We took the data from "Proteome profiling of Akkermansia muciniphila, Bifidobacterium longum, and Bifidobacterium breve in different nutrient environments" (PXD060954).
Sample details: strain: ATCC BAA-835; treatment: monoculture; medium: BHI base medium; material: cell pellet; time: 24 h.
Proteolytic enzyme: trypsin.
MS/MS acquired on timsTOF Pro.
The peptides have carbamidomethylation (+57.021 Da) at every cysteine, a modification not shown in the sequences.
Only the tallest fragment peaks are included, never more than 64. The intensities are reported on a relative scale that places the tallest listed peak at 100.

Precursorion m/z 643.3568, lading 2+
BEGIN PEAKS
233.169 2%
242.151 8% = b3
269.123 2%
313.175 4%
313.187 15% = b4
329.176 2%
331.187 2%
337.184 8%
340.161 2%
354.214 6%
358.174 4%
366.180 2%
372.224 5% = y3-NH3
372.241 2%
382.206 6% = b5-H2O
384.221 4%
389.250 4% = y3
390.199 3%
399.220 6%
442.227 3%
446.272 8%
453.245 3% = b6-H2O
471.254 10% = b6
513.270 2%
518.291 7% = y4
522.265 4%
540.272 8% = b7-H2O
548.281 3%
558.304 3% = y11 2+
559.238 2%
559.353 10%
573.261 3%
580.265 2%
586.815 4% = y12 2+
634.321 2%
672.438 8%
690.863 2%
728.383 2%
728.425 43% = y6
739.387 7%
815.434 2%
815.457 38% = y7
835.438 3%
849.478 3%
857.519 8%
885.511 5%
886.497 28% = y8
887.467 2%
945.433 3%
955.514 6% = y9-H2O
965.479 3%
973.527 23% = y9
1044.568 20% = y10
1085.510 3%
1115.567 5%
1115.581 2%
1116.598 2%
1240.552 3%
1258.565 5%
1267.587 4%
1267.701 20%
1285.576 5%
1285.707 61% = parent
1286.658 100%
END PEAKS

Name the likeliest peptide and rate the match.
LGAASASPLETLR [0.99]